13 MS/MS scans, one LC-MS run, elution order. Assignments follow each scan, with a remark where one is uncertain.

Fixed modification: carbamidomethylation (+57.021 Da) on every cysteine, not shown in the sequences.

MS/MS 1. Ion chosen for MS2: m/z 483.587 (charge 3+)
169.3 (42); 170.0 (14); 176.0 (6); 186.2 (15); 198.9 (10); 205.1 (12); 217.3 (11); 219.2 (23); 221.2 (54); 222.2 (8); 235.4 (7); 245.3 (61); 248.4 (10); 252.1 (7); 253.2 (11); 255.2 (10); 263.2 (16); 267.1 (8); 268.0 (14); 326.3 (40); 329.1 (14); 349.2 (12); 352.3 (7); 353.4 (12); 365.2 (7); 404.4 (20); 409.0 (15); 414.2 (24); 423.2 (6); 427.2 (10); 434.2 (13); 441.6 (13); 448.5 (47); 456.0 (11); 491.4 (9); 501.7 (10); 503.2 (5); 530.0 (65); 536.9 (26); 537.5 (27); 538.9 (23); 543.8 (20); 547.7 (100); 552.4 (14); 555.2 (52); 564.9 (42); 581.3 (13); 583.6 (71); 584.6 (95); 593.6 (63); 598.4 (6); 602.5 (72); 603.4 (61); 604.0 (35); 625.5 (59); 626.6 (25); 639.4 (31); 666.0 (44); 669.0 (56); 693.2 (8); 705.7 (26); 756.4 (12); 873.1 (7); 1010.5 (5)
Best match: unassigned

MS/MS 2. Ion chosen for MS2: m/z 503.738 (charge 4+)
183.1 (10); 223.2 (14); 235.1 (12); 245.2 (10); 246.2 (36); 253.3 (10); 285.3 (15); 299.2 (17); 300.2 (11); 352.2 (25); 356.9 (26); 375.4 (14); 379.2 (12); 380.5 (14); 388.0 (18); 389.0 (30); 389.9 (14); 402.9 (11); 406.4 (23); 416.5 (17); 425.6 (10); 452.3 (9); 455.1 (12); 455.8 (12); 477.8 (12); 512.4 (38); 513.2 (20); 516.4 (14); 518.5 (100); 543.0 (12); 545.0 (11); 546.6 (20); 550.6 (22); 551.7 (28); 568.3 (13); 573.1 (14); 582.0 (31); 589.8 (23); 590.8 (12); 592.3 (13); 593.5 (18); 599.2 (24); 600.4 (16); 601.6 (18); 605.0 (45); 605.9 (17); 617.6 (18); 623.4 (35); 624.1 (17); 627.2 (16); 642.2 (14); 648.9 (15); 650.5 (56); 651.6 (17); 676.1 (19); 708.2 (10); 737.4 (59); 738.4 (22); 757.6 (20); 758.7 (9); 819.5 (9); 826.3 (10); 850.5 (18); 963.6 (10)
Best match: no peptide assigned

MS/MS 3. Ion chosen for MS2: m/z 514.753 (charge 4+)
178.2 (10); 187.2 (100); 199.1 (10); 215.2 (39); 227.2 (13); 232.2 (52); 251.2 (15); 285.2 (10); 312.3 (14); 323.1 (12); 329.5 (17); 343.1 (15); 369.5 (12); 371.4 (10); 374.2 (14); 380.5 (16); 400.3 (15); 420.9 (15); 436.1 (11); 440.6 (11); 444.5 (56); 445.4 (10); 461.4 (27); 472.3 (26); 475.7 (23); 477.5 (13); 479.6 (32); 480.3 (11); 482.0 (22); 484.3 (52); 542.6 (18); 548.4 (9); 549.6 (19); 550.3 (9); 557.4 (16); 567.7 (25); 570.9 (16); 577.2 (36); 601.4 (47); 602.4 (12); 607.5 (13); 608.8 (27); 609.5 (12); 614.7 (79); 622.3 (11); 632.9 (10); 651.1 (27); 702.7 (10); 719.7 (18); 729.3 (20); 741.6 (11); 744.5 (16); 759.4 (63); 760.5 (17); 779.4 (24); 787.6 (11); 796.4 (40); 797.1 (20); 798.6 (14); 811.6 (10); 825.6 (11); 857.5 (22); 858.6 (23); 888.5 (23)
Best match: TLLHKYSDIPEGTECHR
P(correct): 99%
Modified residues: only the fixed ones | Explained intensity: 40%
What each peak is:
  187.2 a2
  614.7 y15^3
  759.4 y6
  601.4 y4
  796.4 y13^2
  215.2 b2
  577.2 y14^3
  479.6 b8^2
  651.1 y11^2
  472.3 y3
  888.5 y7
  760.5 y6 isotope
  312.3 y2
  607.5 y10^2
  602.4 y4 isotope

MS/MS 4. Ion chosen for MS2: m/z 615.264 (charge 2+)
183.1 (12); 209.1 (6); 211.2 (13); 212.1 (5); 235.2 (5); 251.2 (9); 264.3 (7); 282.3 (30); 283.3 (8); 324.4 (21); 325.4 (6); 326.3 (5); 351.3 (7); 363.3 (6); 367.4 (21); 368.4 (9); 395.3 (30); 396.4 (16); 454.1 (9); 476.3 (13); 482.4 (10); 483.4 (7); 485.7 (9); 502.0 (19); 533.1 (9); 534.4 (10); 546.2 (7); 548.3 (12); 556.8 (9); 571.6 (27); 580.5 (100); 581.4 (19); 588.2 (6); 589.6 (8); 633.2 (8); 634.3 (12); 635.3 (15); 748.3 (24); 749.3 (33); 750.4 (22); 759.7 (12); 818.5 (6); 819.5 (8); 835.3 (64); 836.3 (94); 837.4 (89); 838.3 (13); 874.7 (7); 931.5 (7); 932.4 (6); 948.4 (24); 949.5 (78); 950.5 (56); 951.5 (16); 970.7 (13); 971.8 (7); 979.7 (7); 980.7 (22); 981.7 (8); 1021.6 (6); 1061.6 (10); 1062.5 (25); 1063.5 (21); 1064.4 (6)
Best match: no peptide assigned

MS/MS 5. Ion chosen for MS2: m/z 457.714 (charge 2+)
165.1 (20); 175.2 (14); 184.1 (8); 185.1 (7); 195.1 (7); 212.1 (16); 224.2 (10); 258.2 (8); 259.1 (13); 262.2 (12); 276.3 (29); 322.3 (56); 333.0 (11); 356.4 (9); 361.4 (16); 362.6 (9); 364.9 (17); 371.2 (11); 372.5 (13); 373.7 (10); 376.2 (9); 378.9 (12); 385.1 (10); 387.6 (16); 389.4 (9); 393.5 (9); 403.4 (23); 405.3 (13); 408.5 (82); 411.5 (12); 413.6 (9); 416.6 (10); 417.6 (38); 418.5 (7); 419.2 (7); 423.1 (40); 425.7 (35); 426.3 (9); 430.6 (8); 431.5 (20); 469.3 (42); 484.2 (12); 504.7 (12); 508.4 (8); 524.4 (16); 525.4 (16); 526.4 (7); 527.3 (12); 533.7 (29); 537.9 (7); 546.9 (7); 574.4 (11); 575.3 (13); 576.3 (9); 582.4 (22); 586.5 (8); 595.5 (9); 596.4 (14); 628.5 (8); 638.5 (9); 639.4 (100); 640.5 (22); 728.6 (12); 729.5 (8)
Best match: M[Oxidation]QGLM[Oxidation]FR
P(correct): 70%
What each peak is:
  639.4 y5
  322.3 y2
  469.3 y3
  276.3 b2
  640.5 y5 isotope
  582.4 y4
  175.2 y1
  575.3 b5-H2O
  259.1 b2-NH3
  258.2 b2-H2O

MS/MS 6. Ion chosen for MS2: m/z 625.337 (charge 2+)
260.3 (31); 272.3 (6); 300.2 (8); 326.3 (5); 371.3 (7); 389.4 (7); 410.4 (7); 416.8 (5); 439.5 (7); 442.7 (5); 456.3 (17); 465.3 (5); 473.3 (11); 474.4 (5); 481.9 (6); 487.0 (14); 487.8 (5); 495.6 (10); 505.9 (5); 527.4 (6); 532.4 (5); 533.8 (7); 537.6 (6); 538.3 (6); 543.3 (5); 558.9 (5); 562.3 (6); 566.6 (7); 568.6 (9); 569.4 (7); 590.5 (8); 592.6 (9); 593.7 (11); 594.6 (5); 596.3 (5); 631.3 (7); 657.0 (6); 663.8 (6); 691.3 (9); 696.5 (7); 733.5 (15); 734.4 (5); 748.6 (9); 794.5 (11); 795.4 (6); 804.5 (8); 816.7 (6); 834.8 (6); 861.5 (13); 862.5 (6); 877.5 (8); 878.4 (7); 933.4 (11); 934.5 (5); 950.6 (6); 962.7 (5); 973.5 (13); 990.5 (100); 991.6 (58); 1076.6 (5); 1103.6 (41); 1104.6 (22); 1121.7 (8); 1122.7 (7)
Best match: IWRYNQELK
P(correct): 99%
Modified residues: none | Explained intensity: 54%
What each peak is:
  990.5 b7
  991.6 b7 isotope
  1103.6 b8
  260.3 y2
  1104.6 b8 isotope
  456.3 b3
  733.5 b5
  861.5 b6
  973.5 b7-NH3
  794.5 y6
  300.2 b2
  371.3 y3-H2O
  631.3 y5
  950.6 y7
  795.4 y6 isotope
  272.3 a2
  862.5 b6 isotope
  734.4 b5 isotope

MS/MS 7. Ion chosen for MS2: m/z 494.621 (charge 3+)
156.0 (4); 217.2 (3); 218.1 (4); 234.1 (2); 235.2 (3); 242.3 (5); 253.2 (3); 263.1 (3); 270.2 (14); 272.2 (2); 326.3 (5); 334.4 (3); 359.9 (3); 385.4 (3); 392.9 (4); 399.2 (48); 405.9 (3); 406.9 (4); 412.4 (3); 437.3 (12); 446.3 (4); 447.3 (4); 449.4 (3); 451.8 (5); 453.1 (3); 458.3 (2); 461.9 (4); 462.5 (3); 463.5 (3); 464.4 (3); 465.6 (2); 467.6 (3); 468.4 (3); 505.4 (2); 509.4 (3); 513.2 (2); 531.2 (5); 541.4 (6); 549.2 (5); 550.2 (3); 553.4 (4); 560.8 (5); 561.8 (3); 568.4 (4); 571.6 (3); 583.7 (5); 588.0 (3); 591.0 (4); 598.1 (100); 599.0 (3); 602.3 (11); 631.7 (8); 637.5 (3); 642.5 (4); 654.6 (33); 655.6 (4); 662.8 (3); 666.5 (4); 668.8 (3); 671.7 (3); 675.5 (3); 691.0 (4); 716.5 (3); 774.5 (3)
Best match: none found

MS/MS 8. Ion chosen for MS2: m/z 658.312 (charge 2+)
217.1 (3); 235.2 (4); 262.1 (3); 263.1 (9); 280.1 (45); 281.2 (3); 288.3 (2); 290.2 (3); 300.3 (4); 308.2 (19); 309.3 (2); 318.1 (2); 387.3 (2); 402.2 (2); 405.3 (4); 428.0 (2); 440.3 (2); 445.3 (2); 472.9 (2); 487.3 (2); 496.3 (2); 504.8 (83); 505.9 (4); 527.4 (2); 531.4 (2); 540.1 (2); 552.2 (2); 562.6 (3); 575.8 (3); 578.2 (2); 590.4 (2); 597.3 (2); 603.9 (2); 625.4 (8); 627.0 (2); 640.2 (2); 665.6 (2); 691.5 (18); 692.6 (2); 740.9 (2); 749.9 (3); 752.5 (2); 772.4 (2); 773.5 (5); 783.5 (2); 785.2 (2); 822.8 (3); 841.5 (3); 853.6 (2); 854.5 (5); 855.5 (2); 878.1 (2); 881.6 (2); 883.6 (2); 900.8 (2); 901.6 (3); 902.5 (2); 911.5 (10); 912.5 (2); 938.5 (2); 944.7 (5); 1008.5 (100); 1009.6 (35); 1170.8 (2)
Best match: CFPGYGM[Oxidation]NILK
P(correct): 99%
Modified residues: oxidation on M7 | Explained intensity: 73%
What each peak is:
  1008.5 y9
  504.8 y9^2
  280.1 a2
  1009.6 y9 isotope
  308.2 b2
  691.5 y6
  911.5 y8
  625.4 b5
  854.5 y7
  405.3 b3
  290.2 b2-H2O
  855.5 y7 isotope
  912.5 y8 isotope
  387.3 b3-H2O
  692.6 y6 isotope

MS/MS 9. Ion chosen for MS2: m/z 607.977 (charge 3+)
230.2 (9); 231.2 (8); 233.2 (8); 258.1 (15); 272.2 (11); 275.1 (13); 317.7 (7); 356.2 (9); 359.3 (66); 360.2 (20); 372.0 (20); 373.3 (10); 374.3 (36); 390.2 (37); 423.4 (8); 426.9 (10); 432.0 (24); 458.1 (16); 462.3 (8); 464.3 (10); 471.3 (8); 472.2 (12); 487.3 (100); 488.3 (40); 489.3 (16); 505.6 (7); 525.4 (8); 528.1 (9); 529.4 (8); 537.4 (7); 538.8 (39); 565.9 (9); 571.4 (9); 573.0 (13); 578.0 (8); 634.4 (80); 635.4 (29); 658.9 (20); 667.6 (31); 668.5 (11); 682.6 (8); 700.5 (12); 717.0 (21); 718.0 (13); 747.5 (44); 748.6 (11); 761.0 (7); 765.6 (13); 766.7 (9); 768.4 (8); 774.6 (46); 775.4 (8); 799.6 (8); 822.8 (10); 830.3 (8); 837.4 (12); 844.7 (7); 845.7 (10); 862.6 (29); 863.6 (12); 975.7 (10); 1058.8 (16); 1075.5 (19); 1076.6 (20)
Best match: CNDVEKTLDIFKSPR
P(correct): 99%
Modified residues: only the fixed ones | Explained intensity: 57%
What each peak is:
  487.3 y4
  634.4 y5
  359.3 y3
  774.6 y13^2
  747.5 y6
  390.2 b3
  667.6 y11^2
  862.6 y7
  635.4 y5 isotope
  432.0 y7^2
  717.0 y12^2
  1076.6 y9
  360.2 y3 isotope
  1075.5 b9
  258.1 b2-NH3
  765.6 y13-H2O^2
  275.1 b2
  863.6 y7 isotope
  748.6 y6 isotope
  272.2 y2
  975.7 y8
  529.4 b9-H2O^2
  317.7 y5^2

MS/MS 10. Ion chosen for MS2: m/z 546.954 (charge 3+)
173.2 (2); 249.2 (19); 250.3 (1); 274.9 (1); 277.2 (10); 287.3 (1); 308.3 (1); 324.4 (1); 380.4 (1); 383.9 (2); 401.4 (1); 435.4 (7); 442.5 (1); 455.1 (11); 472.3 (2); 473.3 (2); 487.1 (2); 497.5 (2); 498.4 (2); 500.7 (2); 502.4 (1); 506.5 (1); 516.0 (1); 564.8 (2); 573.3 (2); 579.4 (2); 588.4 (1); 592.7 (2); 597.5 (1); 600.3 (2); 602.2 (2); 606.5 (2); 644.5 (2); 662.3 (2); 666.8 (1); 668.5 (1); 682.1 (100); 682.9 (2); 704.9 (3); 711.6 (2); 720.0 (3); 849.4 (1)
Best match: IYPLFHAMSLQYR
P(correct): 85%
Modified residues: none | Explained intensity: 68%
What each peak is:
  682.1 y11^2
  249.2 a2
  455.1 y11^3
  277.2 b2

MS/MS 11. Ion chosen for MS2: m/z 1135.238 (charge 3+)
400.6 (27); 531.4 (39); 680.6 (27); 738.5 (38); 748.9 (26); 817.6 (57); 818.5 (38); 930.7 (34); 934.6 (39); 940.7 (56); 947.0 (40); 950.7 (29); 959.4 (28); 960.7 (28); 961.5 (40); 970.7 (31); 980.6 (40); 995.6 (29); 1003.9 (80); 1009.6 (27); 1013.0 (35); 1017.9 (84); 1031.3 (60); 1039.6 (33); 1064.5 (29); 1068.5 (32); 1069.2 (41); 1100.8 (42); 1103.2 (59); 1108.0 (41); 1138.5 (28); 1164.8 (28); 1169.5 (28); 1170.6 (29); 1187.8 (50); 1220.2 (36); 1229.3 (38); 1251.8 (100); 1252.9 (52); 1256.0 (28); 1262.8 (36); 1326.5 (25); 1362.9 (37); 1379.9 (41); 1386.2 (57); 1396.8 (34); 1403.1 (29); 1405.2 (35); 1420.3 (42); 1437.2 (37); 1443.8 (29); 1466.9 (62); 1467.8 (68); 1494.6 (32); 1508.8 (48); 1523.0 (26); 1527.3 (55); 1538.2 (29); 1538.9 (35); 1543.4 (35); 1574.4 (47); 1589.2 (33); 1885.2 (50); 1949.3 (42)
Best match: QQCDNSHKTPFISPLLASQSM[Oxidation]SIGTQIGTLK
P(correct): 90%
Modified residues: oxidation on M21 | Explained intensity: 32%
What each peak is:
  1251.8 y12
  1467.8 y14 isotope
  1466.9 y14
  1031.3 y20^2
  817.6 y8
  1252.9 y12 isotope
  1574.4 y29^2
  1379.9 y13 or y26^2
  980.6 b8-H2O
  531.4 y5
  818.5 y8 isotope
  1437.2 b26^2 or y27^2
  1013.0 b18^2
  930.7 y9
  1494.6 y28^2
  1164.8 y11
  960.7 b17-H2O^2
  1009.6 b28-H2O^3 or b28-NH3^3

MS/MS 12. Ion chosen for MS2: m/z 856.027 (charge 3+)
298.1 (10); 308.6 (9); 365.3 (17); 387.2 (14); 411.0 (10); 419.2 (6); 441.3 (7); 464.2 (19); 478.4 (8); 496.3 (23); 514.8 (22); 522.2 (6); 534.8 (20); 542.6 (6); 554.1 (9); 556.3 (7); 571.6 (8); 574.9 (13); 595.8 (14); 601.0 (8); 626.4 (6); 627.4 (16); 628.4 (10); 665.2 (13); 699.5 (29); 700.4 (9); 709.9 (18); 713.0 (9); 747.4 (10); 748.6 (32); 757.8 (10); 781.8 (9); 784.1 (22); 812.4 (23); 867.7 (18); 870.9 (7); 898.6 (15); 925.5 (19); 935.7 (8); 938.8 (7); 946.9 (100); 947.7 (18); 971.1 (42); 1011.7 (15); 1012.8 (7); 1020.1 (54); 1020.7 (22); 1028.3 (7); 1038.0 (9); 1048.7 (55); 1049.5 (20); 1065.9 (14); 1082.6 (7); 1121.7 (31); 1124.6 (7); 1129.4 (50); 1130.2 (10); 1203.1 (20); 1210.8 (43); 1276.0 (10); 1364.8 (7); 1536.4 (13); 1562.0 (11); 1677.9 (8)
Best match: unassigned

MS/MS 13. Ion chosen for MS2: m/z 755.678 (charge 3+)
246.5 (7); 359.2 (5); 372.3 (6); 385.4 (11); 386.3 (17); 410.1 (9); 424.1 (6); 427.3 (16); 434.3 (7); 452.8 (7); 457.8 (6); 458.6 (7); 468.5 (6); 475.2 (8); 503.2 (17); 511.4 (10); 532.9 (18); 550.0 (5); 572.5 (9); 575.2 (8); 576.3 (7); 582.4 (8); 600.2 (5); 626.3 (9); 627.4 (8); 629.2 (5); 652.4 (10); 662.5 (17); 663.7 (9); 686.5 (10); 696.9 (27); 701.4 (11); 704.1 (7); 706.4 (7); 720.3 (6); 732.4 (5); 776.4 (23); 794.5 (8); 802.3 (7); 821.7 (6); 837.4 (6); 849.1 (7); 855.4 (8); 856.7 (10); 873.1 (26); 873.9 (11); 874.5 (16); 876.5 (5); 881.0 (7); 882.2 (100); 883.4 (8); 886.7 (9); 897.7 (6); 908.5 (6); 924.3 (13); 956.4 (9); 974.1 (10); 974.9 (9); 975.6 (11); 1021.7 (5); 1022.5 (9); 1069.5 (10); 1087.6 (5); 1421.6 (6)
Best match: GMGAWPSWTLNCQNSDTLAR
P(correct): 99%
Modified residues: only the fixed ones | Explained intensity: 46%
What each peak is:
  882.2 y15^2
  696.9 y12^2
  873.1 y15-H2O^2 or b8
  776.4 y7
  532.9 y9^2
  662.5 y6
  503.2 b5
  1069.5 b10-H2O
  956.4 b9-H2O
  663.7 y6 isotope
  855.4 b8-H2O
  582.4 b6-H2O
  575.2 y5
  475.2 a5
  802.3 b14^2
  452.8 y8^2
  1087.6 b10
  600.2 b6
  359.2 y3

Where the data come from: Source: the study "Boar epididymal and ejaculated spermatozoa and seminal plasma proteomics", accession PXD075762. The sample comes from Sus scrofa domesticus. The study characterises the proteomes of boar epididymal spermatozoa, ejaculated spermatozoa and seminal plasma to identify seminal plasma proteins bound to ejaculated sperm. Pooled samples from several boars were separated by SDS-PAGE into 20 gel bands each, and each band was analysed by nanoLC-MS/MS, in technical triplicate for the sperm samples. Experimental condition: strain: Pietrain; material: epididymal spermatozoa; health: mature fertile; fraction: gel band 18; extract: SDS extraction, SDS-PAGE in-gel tryptic digest. Protease for the digest: trypsin. The fragmentation method was CID, and the measurements were made on LTQ Orbitrap Velos. The fragment scans are low resolution (about ±0.5 m/z).